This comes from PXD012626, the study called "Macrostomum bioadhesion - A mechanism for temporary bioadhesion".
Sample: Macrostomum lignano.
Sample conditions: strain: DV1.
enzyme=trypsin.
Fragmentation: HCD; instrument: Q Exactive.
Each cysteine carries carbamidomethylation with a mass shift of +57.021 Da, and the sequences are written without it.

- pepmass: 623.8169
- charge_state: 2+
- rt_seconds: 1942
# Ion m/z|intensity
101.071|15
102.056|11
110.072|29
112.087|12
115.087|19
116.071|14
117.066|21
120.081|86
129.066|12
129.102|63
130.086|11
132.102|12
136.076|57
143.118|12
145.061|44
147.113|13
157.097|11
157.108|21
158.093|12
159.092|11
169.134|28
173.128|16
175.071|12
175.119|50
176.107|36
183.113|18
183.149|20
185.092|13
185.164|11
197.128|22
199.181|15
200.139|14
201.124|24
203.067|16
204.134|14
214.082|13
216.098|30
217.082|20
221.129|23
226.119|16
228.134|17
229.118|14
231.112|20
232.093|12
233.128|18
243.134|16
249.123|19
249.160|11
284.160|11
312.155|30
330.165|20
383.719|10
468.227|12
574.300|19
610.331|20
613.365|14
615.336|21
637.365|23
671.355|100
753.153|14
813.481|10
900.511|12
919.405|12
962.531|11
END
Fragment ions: b2+ = 145.061, a2+ = 117.066, y5+ = 613.365, b3-H2O+ = 214.082, b3+ = 232.093, y1+ = 132.102, immonium R-NH3 = 112.087, y8+ = 900.511, b9+ = 919.405, immonium E = 102.056, y7+ = 813.481
Rank 1: SGSDSSLREPVL
Reliability: 0.90
Runners-up: nothing close
Modified residues: none
Calculated mass: 1245.6201 Da
Mass error: -0.7 ppm
Share of listed intensity explained: 13%
Backbone bonds with an ion: 7 of 11
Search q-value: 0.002
Measured neutral mass: 1245.619 Da
Order not shown by the fragments: S1-G2, S6-L7, R8-E9, P10-V11